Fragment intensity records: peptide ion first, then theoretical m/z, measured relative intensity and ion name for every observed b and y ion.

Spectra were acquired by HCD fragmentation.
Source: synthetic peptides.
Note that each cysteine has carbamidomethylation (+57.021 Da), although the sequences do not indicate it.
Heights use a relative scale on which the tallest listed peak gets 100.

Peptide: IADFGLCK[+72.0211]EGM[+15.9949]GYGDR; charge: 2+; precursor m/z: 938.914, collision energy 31
175.12 (68) [y1]
185.13 (31) [b2]
290.15 (13) [y2]
300.16 (100) [b3]
347.17 (49) [y3]
447.22 (3) [b4]
504.25 (27) [b5]
510.23 (2) [y4]
550.74 (7) [y9++]
567.25 (20) [y5]
617.33 (10) [b6]
714.29 (15) [y6]
715.81 (17) [y12++]
771.31 (26) [y7]
851.86 (4) [b15++]
900.35 (34) [y8]
1100.47 (19) [y9]
1367.60 (1) [b12]
1430.60 (7) [y12]

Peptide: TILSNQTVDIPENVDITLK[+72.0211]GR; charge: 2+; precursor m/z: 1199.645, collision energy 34
175.12 (6) [y1]
215.14 (11) [b2]
232.14 (6) [y2]
328.22 (3) [b3]
432.26 (7) [y3]
545.34 (4) [y4]
646.39 (8) [y5]
657.36 (2) [b6]
758.40 (1) [b7]
759.47 (13) [y6]
857.47 (2) [b8]
874.50 (6) [y7]
972.50 (2) [b9]
973.57 (3) [y8]
1087.61 (6) [y9]
1216.65 (2) [y10]
1313.71 (100) [y11]
1426.79 (20) [y12]
1524.79 (2) [b14]
1541.82 (24) [y13]
1640.89 (8) [y14]
1741.93 (8) [y15]

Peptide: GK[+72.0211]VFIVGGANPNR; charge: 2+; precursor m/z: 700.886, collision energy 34
175.12 (22) [y1]
258.14 (91) [b2]
289.16 (2) [y2]
357.21 (60) [b3]
386.21 (13) [y3]
500.26 (6) [y4]
504.28 (17) [b4]
571.29 (5) [y5]
617.37 (9) [b5]
628.32 (16) [y6]
685.34 (98) [y7]
784.41 (100) [y8]
897.49 (51) [y9]
1044.56 (91) [y10]
1143.63 (40) [y11]

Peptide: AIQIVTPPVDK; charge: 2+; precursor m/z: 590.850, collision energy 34
147.11 (8) [y1]
185.13 (15) [b2]
262.14 (6) [y2]
313.19 (39) [b3]
328.68 (2) [y6++]
426.27 (8) [b4]
458.26 (12) [y4]
525.34 (1) [b5]
555.31 (100) [y5]
656.36 (34) [y6]
755.43 (28) [y7]
868.51 (19) [y8]
996.57 (6) [y9]

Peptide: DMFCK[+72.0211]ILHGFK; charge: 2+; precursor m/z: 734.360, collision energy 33
147.11 (54) [y1]
247.07 (91) [b2]
294.18 (19) [y2]
351.20 (96) [y3]
394.14 (21) [b3]
488.26 (100) [y4]
601.35 (72) [y5]
714.43 (66) [y6]
914.55 (96) [y7]

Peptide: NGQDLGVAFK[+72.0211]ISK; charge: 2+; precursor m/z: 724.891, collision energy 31
147.11 (26) [y1]
172.07 (8) [b2]
234.14 (31) [y2]
300.13 (5) [b3]
347.23 (24) [y3]
383.23 (3) [y6++]
461.27 (6) [y8++]
547.34 (24) [y4]
667.87 (1) [y12++]
694.41 (28) [y5]
755.37 (3) [b8]
765.45 (60) [y6]
864.52 (28) [y7]
921.54 (100) [y8]
1034.62 (15) [y9]
1102.55 (1) [b10]
1149.65 (20) [y10]
1277.71 (3) [y11]
1334.73 (2) [y12]